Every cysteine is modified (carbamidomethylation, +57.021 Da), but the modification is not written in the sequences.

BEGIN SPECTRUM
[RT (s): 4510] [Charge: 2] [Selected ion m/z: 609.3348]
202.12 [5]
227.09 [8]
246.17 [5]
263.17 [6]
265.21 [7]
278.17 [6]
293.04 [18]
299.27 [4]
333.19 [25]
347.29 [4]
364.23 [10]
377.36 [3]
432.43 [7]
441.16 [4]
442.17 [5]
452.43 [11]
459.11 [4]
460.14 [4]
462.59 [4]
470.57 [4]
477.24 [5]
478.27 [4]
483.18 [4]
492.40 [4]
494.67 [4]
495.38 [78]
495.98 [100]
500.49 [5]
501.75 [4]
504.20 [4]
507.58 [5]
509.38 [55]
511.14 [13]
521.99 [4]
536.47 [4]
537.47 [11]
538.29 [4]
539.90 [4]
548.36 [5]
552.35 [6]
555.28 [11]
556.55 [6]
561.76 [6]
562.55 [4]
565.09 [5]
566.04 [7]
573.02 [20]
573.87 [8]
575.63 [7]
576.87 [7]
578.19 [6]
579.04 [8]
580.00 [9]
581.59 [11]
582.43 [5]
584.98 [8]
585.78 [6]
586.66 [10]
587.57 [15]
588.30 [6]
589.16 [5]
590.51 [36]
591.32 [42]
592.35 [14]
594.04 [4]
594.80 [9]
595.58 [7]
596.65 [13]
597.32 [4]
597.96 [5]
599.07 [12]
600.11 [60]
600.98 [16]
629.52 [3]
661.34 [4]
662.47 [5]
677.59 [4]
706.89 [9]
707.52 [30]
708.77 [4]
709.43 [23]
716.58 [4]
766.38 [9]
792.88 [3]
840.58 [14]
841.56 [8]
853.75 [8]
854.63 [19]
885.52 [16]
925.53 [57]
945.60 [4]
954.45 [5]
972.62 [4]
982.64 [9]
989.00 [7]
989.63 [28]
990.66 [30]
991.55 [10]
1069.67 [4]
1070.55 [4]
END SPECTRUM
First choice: YEAFVVGLSAR[Label:13C(6)], 0.95
Mods: a heavy SILAC label on R11
Formula: C50[13C]6H86N14O16
Bond coverage: 5 of 10
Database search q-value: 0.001
Organism: Saccharomyces cerevisiae
Measured neutral mass: 1216.655 Da
Marked peaks: 265.21 = a2 | 293.04 = b2 | 364.23 = b3 | 452.43 = y4 | 509.38 = y5 | 511.14 = b4 | 600.11 = p-H2O 2+ | 707.52 = y7 | 709.43 = b6 | 766.38 = b7 | 854.63 = y8 | 925.53 = y9

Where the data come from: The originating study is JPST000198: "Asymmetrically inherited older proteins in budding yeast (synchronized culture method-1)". The sample is from Saccharomyces cerevisiae. The enzyme used for digestion was trypsin. Instrument of acquisition: LTQ Orbitrap. Low-resolution MS/MS; allow 0.5 m/z on fragment masses.